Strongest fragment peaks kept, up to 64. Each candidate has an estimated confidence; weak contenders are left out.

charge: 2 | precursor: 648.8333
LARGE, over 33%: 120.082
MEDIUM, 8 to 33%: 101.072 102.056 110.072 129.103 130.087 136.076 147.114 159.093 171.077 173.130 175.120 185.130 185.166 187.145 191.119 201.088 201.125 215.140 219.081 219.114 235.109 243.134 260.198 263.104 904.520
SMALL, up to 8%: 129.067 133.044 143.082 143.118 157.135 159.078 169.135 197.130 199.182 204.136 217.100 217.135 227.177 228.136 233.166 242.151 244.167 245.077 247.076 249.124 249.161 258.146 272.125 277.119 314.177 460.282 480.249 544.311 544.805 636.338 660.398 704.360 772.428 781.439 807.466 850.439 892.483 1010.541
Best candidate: FDEPFSIAELK via the M+1 peak
How sure: very likely, 90%
Lower-ranked matches: AFEVDVGVFEGK [long shot, 5%]
Elemental formula: C61H90N12O19; Calculated mass: 1294.6445 Da; Explained intensity: 37%; Residues the ladder does not order: F1-D2, S6-I7, A8-E9
Fragment annotation, taking the likeliest candidate: 120.082 is immonium F; 129.103 is y1-18; 263.104 is b2; 235.109 is a2; 147.114 is y1; 102.056 is immonium E; 904.520 is y8; 130.087 is y1-17; 260.198 is y2; 660.398 is y6; 460.282 is y4; 807.466 is y7

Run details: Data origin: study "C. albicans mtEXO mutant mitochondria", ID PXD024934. Biological source: Candida albicans. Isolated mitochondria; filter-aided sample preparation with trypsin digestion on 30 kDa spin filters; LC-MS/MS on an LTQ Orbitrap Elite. Sample conditions: material: isolated mitochondria; extract: FASP trypsin digest. The peptides result from digestion with trypsin. MS/MS on LTQ Orbitrap Elite, fragmentation by HCD.